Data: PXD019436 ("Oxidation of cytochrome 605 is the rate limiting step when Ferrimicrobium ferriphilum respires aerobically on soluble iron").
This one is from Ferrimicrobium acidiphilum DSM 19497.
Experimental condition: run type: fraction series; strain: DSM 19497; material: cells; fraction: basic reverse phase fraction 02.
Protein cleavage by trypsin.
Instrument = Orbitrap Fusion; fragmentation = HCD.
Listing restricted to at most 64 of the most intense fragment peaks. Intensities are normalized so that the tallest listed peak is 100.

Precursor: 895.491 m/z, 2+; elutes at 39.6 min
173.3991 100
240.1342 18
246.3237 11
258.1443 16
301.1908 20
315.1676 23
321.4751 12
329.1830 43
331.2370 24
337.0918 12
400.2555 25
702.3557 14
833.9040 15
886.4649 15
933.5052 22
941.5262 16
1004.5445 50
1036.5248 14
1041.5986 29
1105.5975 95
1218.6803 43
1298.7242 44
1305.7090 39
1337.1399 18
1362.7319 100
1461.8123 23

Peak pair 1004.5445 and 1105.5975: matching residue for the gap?
The spacing comes out at 101.0530. That corresponds to threonine (T), residue mass 101.0477.

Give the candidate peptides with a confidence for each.
LSGAVGSLTAM[Oxidation]DLGAVAIK 99%

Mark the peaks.
240.1342 = b3-H2O, 258.1443 = b3, 315.1676 = int. SGAV, 329.1830 = b4, 331.2370 = y3, 933.5052 = y9, 1004.5445 = y10, 1041.5986 = y11-CH4SO, 1105.5975 = y11, 1218.6803 = y12, 1305.7090 = y13, 1362.7319 = y14, 1461.8123 = y15

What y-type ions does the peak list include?
y3, y9, y10, y11, y12, y13, y14 and y15.

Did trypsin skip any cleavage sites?
There are none.

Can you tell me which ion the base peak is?
You are looking at y14 at m/z 1362.7319, which corresponds to the last 14 residues (GSLTAMDLGAVAIK), charge 1+.